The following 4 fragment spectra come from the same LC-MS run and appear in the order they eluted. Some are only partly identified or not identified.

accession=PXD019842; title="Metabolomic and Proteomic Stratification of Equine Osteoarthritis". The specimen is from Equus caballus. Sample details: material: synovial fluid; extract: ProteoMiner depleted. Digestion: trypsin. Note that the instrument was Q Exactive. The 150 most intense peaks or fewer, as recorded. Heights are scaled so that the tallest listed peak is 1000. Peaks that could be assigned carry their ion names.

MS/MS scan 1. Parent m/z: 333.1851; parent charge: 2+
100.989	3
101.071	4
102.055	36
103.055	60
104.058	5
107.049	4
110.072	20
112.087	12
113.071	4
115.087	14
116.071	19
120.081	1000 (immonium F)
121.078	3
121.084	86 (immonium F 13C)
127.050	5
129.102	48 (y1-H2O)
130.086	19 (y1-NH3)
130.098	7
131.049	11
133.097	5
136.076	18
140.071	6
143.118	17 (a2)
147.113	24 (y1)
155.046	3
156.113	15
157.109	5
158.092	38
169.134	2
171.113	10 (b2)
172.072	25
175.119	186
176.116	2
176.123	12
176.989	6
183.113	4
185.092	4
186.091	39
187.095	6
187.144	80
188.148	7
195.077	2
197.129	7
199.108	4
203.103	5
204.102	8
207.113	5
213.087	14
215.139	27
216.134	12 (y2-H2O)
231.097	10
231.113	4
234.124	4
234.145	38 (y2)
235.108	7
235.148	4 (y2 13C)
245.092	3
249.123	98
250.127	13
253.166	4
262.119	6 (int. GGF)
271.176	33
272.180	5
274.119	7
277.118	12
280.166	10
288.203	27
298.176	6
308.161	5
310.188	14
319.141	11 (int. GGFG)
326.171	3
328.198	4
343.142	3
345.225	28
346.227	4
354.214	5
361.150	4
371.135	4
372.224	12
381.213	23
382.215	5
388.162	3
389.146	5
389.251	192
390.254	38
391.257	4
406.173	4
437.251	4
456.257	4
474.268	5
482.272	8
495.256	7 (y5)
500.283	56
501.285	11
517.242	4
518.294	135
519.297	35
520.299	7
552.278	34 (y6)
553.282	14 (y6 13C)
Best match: LGGFGSK
Certainty: possible, 50%

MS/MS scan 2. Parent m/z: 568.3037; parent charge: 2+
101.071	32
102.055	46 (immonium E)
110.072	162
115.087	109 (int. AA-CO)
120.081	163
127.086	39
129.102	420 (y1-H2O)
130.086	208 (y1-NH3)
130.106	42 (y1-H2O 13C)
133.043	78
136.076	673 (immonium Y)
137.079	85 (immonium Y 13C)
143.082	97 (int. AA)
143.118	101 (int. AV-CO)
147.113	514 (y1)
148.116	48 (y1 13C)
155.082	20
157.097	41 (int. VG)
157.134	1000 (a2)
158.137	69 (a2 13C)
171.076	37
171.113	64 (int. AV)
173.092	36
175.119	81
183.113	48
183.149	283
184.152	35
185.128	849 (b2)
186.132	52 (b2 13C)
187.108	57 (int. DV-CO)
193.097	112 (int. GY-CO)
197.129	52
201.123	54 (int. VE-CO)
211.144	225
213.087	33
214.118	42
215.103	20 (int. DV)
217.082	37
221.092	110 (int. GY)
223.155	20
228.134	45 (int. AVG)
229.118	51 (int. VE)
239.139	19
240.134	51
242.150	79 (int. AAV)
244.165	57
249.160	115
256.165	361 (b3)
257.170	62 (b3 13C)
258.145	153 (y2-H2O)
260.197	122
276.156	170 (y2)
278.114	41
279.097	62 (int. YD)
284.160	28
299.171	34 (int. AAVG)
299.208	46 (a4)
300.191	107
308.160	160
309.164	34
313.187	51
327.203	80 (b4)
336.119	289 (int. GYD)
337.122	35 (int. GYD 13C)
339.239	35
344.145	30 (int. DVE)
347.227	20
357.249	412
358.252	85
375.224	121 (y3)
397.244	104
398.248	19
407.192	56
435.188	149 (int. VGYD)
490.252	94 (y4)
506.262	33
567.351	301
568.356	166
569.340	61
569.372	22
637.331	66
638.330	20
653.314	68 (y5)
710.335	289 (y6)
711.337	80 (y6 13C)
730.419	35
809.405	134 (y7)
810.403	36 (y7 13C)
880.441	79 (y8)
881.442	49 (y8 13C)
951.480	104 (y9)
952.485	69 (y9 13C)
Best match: ALAAVGYDVEK
Certainty: confident, 99%
Calculated monoisotopic mass: 1134.5921 Da; Explained intensity: 67%; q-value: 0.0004

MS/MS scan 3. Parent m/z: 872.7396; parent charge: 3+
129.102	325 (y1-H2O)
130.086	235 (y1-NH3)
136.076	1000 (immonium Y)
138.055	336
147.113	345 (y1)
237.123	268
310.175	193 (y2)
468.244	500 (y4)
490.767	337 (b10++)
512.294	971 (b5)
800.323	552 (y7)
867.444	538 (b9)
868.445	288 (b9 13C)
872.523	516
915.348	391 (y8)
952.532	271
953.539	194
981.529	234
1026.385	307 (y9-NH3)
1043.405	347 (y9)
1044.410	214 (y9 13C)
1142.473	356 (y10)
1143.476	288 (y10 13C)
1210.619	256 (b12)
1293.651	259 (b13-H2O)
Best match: ARVANPSGNLTETYVQDC(cam)GDGTYK
Certainty: probable, 90%
Calculated monoisotopic mass: 2615.1922 Da; Explained intensity: 81%; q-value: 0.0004

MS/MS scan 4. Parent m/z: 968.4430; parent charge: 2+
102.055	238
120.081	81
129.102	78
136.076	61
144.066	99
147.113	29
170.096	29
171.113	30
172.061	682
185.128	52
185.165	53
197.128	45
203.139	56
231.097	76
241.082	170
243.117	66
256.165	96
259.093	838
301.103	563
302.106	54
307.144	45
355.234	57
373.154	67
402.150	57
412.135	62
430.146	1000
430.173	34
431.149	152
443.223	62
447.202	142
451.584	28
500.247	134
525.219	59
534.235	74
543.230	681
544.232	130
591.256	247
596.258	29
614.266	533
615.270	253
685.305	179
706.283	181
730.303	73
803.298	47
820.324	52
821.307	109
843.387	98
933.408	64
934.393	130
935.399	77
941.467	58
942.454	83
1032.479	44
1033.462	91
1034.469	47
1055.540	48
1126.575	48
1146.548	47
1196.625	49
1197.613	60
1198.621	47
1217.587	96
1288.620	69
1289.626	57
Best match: none found